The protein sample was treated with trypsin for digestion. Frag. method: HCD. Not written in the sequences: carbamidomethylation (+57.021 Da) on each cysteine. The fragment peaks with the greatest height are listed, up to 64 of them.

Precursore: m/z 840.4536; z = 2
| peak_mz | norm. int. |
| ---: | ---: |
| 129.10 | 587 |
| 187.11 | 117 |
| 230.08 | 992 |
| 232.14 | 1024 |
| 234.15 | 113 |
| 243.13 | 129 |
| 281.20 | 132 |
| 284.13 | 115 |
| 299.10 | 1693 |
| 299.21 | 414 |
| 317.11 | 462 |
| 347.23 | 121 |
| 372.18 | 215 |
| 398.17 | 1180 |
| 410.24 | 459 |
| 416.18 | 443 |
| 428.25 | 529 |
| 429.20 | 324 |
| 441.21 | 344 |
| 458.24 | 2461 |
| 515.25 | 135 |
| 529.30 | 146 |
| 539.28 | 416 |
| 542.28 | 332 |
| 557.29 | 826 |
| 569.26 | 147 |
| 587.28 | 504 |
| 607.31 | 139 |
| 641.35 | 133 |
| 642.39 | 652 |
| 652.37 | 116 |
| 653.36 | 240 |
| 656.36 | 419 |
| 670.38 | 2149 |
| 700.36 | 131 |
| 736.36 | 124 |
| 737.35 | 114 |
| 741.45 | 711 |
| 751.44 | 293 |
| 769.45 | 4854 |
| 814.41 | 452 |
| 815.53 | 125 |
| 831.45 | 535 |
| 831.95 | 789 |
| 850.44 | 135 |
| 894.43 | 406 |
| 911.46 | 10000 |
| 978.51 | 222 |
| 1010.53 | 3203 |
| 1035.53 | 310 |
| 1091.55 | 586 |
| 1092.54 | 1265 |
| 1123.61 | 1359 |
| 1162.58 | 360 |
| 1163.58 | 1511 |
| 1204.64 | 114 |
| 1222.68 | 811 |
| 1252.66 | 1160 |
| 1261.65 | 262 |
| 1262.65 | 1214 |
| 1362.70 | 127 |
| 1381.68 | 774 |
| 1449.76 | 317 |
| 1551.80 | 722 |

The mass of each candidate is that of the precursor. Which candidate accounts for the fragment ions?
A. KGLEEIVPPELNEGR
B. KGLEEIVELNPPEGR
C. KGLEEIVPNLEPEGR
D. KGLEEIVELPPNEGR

C. b and y ions matched to peaks: 13 for A, 14 for B, 16 for C and 12 for D.

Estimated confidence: 99%
Peak identities:
232.14  y2
243.13  int. LE
281.20  b3-H2O
284.13  int. PEG
299.21  b3
372.18  int. LEE
410.24  b4-H2O
428.25  b4
429.20  int. GLEE
441.21  y4-NH3
458.24  y4
529.30  a5
539.28  b5-H2O
557.29  b5
569.26  y5-H2O
587.28  y5
642.39  a6
652.37  b6-H2O
670.38  b6
700.36  y6
741.45  a7
751.44  b7-H2O
769.45  b7
814.41  y7
831.45  p-H2O++
831.95  p-NH3++
894.43  y8-NH3
911.46  y8
1010.53  y9
1123.61  y10
1222.68  b11
1252.66  y11
1551.80  y14